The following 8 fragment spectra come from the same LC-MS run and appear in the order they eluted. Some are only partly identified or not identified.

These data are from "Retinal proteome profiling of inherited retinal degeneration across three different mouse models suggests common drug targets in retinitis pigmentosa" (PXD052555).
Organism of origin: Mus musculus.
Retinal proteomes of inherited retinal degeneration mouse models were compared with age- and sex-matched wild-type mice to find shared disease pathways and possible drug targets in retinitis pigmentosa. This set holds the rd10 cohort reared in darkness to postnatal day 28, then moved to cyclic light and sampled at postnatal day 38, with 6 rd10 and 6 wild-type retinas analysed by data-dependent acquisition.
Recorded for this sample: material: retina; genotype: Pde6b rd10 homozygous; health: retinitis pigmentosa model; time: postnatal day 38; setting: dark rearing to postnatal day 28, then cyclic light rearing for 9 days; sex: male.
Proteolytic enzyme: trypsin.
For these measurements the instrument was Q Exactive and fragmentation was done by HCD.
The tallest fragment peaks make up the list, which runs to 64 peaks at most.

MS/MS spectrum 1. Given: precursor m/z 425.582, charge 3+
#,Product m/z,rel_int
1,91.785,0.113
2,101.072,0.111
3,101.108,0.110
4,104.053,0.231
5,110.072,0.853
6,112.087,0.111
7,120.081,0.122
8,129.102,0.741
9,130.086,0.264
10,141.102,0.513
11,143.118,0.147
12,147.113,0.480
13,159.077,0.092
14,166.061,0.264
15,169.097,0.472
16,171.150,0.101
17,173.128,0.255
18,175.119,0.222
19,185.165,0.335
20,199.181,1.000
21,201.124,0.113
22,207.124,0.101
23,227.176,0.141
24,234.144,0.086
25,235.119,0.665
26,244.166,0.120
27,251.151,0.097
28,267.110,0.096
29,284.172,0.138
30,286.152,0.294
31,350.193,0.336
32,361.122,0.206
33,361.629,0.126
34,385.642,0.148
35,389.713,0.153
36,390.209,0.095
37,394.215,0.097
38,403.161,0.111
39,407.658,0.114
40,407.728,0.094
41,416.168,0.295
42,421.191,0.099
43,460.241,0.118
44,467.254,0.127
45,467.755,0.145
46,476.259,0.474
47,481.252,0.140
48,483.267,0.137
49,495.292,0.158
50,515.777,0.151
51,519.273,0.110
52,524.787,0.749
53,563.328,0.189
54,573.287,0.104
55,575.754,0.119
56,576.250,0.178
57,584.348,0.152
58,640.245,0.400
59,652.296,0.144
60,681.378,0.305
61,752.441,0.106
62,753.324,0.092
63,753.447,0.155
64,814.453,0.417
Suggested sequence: LIPHSSSHRIK (probable, 90%)
Calculated mass: 1273.7255 Da | Bonds covered: 4 of 10 | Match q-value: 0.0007 | Protein: Gamma-crystallin E (Cryge, Q03740) | Taxon: Mus musculus
Annotated peaks: 101.11 [imm. K]; 110.07 [imm. H]; 112.09 [imm. R-NH3]; 129.10 [y_1-H2O]; 130.09 [y_1-NH3]; 147.11 [y_1]; 199.18 [a_2]; 227.18 [b_2]; 350.19 [y_9^3]; 407.73 [y_7^2]; 467.25 [y_8-H2O^2]; 467.76 [y_8-H2O^2 isotope]; 476.26 [y_8^2]; 515.78 [y_9-H2O^2]; 524.79 [y_9^2]; 814.45 [y_7]

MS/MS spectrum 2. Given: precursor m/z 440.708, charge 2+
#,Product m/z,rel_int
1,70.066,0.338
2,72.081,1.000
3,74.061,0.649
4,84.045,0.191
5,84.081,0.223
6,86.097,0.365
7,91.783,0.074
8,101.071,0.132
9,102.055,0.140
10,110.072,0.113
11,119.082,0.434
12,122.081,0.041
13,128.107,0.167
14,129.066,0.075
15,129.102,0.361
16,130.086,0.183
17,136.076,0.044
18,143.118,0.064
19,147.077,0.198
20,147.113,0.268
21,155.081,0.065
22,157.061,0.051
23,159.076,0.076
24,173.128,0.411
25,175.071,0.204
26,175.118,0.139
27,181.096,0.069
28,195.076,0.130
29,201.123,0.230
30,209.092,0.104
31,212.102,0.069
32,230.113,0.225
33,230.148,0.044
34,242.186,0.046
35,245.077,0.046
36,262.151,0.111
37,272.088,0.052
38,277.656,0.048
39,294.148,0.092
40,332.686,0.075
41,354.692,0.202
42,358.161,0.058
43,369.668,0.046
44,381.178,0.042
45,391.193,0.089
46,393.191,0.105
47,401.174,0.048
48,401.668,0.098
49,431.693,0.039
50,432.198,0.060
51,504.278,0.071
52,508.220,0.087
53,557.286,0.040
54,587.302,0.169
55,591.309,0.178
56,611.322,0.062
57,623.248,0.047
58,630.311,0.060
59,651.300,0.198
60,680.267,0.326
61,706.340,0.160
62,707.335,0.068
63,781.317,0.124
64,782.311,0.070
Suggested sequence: TQDELM[Oxidation]K (secure, 98%)
Calculated mass: 879.4008 Da | Bonds covered: 3 of 6 | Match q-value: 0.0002 | Protein: Band 4.1-like protein 3 (Epb41l3, Q9WV92) | Taxon: Mus musculus
Annotated peaks: 74.06 [a_1]; 84.05 [imm. E-H2O]; 84.08 [imm. K-NH3]; 86.10 [imm. L/I]; 101.07 [imm. Q]; 102.06 [imm. E]; 129.10 [y_1-H2O]; 130.09 [y_1-NH3]; 147.11 [y_1]; 212.10 [b_2-H2O]; 230.11 [b_2]; 230.15 [y_2-CH4SO]; 294.15 [y_2]; 358.16 [internal DEL]; 381.18 [y_6-H2O^2]; 432.20 [p-NH3^2]; 587.30 [y_5-CH4SO]; 651.30 [y_5]
Probable co-eluting peptide: VTGDDSMR, charge 2, m/z 440.70; its peaks: 175.12 [y_1]; 201.12 [b_2]; 393.19 [y_3]; 508.22 [y_4]; 623.25 [y_5]; 680.27 [y_6]; 781.32 [y_7]

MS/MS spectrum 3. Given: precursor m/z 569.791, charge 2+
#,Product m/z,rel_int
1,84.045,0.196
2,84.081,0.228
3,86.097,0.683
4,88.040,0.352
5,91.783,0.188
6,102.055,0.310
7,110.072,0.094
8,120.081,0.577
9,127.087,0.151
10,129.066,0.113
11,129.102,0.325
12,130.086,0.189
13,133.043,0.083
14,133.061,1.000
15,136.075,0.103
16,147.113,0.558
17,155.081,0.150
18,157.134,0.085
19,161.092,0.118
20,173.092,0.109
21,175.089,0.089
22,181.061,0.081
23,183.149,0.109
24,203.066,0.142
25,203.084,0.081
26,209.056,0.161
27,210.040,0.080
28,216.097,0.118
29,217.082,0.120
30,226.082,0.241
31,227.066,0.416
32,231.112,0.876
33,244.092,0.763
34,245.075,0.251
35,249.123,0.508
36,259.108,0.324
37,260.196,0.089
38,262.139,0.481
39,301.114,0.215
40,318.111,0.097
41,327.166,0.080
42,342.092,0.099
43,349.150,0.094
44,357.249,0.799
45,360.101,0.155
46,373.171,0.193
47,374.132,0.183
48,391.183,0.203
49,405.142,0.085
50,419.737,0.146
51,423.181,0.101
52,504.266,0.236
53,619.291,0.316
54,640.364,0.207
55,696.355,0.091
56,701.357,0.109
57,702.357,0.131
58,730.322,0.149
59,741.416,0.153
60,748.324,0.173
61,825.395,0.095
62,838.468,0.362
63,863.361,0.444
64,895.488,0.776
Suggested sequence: DQGPTAPDPLK (secure, 99%)
Calculated mass: 1137.5666 Da | Bonds covered: 7 of 10 | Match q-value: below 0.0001 | Protein: Microtubule-associated protein 6 (Map6, Q7TSJ2) | Taxon: Mus musculus
Annotated peaks: 84.05 [imm. Q-NH3]; 84.08 [imm. K-NH3]; 86.10 [imm. L/I]; 88.04 [a_1]; 129.10 [y_1-H2O]; 130.09 [y_1-NH3]; 147.11 [y_1]; 216.10 [a_2]; 226.08 [b_2-H2O]; 227.07 [b_2-NH3]; 244.09 [b_2]; 260.20 [y_2]; 301.11 [b_3]; 327.17 [internal GPTA]; 357.25 [y_3]; 419.74 [y_8^2]; 640.36 [y_6]; 741.42 [y_7]; 838.47 [y_8]; 895.49 [y_9]

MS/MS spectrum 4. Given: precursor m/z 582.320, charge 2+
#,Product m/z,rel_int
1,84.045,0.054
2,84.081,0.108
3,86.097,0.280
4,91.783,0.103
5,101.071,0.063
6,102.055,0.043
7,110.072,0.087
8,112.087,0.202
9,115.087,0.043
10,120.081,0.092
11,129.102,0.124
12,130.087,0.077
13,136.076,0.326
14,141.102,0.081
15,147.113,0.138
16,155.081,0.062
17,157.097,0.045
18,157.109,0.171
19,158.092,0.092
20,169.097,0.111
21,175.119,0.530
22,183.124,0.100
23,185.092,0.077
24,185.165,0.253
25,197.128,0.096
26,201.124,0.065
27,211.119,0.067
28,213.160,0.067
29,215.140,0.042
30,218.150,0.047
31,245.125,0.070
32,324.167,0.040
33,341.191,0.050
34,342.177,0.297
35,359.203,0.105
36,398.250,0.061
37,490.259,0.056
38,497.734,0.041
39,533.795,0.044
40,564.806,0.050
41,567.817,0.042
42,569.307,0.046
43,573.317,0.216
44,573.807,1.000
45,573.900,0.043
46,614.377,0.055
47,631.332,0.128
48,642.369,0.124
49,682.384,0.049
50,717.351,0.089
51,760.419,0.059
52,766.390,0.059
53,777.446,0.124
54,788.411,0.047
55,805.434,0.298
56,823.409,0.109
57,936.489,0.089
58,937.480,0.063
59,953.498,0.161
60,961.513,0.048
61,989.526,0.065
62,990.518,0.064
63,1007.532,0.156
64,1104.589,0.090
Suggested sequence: RALGPFYPSR (secure, 99%)
Calculated mass: 1162.6247 Da | Bonds covered: 7 of 9 | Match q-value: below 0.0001 | Protein: Alpha-crystallin A chain (Cryaa, P24622) | Taxon: Mus musculus
Annotated peaks: 86.10 [imm. L/I]; 112.09 [imm. R-NH3]; 120.08 [imm. F]; 136.08 [imm. Y]; 155.08 [internal GP]; 157.10 [internal PS-CO]; 157.11 [y_1-H2O]; 158.09 [y_1-NH3]; 175.12 [y_1]; 185.09 [internal PS]; 211.12 [b_2-NH3]; 245.13 [y_2-NH3]; 341.19 [y_3-H2O]; 342.18 [y_3-NH3]; 359.20 [y_3]; 398.25 [b_4]; 573.32 [p-H2O^2]; 573.81 [p-NH3^2]; 614.38 [a_6]; 642.37 [b_6]; 766.39 [y_6]; 788.41 [b_7-NH3]; 805.43 [b_7]; 823.41 [y_7]; 936.49 [y_8]; 989.53 [b_9]; 990.52 [y_9-NH3]; 1007.53 [y_9]

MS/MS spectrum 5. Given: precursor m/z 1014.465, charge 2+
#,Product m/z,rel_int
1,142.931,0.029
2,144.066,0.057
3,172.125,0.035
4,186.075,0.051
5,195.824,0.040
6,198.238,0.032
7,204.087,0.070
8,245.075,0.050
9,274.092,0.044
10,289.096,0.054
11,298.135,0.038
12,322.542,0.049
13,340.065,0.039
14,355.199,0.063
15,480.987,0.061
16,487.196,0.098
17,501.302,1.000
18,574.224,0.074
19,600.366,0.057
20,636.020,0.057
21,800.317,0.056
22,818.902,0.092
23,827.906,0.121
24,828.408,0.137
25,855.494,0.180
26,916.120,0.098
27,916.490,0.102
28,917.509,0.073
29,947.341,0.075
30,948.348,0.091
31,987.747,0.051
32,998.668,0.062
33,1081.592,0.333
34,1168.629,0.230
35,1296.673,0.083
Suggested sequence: DEEPTC[Carbamidomethyl]QSPEPSAVPGSLK (probable, 90%)
Calculated mass: 2026.9154 Da | Bonds covered: 8 of 18 | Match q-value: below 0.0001 | Protein: Protein Niban 1 (Niban1, Q3UW53) | Taxon: Mus musculus
Annotated peaks: 245.08 [b_2]; 289.10 [internal C[Carbamidomethyl]Q]; 355.20 [internal PSAV]; 487.20 [internal PTC[Carbamidomethyl]Q]; 501.30 [y_5]; 574.22 [internal PTC[Carbamidomethyl]QS]; 600.37 [y_6]; 818.90 [y_16-H2O^2]; 827.91 [y_16^2]; 828.41 [y_16^2 isotope]; 855.49 [y_9]; 947.34 [b_8]; 1081.59 [y_11]; 1168.63 [y_12]; 1296.67 [y_13]

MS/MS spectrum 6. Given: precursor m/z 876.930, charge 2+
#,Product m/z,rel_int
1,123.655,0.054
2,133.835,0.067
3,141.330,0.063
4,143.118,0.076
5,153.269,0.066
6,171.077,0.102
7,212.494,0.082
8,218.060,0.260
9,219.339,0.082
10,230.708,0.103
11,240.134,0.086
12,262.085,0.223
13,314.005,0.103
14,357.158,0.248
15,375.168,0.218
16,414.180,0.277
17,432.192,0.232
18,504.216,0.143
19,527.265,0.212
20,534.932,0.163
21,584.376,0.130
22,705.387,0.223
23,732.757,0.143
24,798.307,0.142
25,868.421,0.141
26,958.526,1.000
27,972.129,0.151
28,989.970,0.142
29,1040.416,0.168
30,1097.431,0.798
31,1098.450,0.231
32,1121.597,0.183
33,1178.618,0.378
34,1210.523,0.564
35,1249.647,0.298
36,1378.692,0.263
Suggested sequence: C[Carbamidomethyl]TIEAGYPGVLSSRDK (probable, 90%)
Calculated mass: 1751.8512 Da | Bonds covered: 7 of 15 | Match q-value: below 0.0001 | Protein: Retinaldehyde-binding protein 1 (Rlbp1, Q9Z275) | Taxon: Mus musculus
Annotated peaks: 262.09 [b_2]; 357.16 [b_3-H2O]; 375.17 [b_3]; 504.22 [b_4]; 705.39 [y_6]; 868.42 [p-NH3^2]; 958.53 [y_9]; 1121.60 [y_10]; 1178.62 [y_11]; 1249.65 [y_12]; 1378.69 [y_13]

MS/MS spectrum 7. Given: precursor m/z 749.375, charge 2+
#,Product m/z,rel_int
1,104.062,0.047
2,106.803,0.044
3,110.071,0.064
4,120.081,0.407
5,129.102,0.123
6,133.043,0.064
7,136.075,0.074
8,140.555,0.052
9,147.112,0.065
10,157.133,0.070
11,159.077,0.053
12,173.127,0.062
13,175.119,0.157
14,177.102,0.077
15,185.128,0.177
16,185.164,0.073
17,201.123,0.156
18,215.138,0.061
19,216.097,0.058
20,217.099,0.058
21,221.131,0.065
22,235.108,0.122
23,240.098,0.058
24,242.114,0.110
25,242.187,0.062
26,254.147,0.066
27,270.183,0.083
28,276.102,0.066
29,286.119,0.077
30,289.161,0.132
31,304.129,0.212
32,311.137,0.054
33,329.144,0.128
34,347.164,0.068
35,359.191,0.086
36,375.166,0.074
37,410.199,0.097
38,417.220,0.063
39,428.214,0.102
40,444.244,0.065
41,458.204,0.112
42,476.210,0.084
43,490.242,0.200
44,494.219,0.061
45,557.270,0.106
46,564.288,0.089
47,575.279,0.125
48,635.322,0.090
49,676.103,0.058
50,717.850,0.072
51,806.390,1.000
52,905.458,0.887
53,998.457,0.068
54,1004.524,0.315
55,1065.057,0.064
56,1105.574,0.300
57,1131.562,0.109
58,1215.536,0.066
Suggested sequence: FSSATVVGNAFQGGR (secure, 99%)
Calculated mass: 1496.7372 Da | Bonds covered: 10 of 14 | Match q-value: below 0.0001 | Protein: Grifin (Grifin, Q9D1U0) | Taxon: Mus musculus
Annotated peaks: 120.08 [imm. F]; 159.08 [internal SA]; 173.13 [internal TV-CO]; 175.12 [y_1]; 201.12 [internal TV]; 217.10 [b_2-H2O]; 235.11 [b_2]; 289.16 [y_3]; 304.13 [b_3-H2O]; 359.19 [internal SATV]; 375.17 [b_4-H2O]; 417.22 [y_4]; 476.21 [b_5-H2O]; 494.22 [b_5]; 564.29 [y_5]; 575.28 [b_6-H2O]; 635.32 [y_6]; 806.39 [y_8]; 905.46 [y_9]; 1004.52 [y_10]; 1105.57 [y_11]

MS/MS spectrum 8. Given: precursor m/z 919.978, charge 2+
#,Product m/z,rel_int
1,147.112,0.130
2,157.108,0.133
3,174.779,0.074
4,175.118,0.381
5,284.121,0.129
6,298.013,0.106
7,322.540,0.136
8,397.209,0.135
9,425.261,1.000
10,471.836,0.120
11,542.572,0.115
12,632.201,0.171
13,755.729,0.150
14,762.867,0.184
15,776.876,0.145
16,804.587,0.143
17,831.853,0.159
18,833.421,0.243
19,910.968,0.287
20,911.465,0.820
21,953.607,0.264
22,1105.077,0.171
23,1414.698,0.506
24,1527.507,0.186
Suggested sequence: RAPAFLSAEEVQDHLR (uncertain, 60%)
Annotated peaks: 157.11 [y_1-H2O]; 175.12 [y_1]; 425.26 [y_3]; 833.42 [y_15-NH3^2]; 910.97 [p-H2O^2]; 911.47 [p-NH3^2]; 1414.70 [b_13]